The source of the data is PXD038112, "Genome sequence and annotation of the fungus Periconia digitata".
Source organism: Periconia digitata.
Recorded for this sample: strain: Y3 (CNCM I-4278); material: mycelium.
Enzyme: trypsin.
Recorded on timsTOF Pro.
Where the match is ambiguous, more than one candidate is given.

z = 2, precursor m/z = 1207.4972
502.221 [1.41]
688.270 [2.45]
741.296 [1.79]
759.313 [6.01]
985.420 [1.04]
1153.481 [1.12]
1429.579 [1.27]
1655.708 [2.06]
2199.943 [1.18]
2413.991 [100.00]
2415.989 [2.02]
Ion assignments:
ion	m/z
y13+	1429.58
y15+	1655.71
b5+	502.22
b7+	688.27
b8+	759.31
b10+	985.42
b12+	1153.48
b8-H2O+	741.30
precursor+	2413.99
Candidates, best first:
1. DTVDADAAPEPADPTDDDTPEEK (prob. 60%)